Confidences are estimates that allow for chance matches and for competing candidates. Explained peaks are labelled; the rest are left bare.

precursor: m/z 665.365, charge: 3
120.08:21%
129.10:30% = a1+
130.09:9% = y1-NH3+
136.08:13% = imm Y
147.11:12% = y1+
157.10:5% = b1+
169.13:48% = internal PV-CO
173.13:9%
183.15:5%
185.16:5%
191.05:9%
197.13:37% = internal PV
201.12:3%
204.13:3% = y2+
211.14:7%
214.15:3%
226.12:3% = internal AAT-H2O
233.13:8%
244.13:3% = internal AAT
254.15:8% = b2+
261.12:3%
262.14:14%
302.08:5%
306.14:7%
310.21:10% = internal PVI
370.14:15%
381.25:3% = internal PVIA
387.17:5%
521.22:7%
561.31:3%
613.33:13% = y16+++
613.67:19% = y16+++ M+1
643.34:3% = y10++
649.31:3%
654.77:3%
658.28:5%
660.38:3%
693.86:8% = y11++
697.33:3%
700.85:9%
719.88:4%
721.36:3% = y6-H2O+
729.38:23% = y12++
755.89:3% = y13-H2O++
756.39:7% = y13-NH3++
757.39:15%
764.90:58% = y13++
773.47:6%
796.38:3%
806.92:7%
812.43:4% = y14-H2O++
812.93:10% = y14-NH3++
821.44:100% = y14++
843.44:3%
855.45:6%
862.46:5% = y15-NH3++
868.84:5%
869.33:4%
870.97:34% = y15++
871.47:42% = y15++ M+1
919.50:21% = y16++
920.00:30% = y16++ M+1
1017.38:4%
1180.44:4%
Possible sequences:
  (carb)-LPVIAATIYRNTYRDGK: 85%
Mods: carbamylation on the N-terminus
Molecular formula: C89H144N26O26
Matched intensity: 72%
Bonds covered: 9 of 16
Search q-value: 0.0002
From protein: Citrate synthase (LOC113496076, A0A7E5VS57)
Location: 211-227
Taxon: Trichoplusia ni
Order taken from the database: I8-D15

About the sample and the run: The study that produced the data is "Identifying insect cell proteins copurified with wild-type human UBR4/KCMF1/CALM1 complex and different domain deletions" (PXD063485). The sample was obtained from Trichoplusia ni. Sample conditions: strain: High Five cells; material: purified recombinant human UBR4/KCMF1/CALM1 complex with copurified insect proteins; extract: HisTrap affinity and size-exclusion purification. The peptides come from proteins digested with trypsin. Acquisition details: instrument Orbitrap Exploris 480, fragmentation HCD.